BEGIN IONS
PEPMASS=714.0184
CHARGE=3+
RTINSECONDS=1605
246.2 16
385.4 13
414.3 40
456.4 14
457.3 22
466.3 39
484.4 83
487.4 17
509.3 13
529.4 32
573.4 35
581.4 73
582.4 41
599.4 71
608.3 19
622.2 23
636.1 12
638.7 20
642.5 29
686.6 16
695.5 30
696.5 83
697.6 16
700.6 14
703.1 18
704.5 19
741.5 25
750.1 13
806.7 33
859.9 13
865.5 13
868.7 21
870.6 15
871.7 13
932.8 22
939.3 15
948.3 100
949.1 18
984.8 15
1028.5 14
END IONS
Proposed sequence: FEKQ[Deamidated]SDEYKNEVLPADVK
Confidence: 80%
Next best: FEKQSDEYKN[Deamidated]EVLPADVK [10%]
Same sequence; the site is what is uncertain.
Protein's organism: Bacillus subtilis
Assignments (best match): 246.2 y2 | 529.4 y5 | 642.5 y6 | 741.5 y7 | 870.6 y8 | 638.7 y11(2+) | 703.1 y12(2+) | 868.7 y15(2+) | 932.8 y16(2+) | 622.2 y16(3+) | 865.5 b7 | 1028.5 b8 | 636.1 b10(2+) | 700.6 b11(2+) | 750.1 b12(2+) | 806.7 b13(2+) | 948.3 b16(2+)

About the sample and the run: The material is from Bacillus subtilis subsp. subtilis str. 168. Sample details: strain: 168 trp+; material: cells (intracellular proteins); extract: Arg-C digest; method: LTQ Orbitrap Elite, CID. Precursor fragmentation: CID. MS2 resolution: low (0.5 m/z tolerance).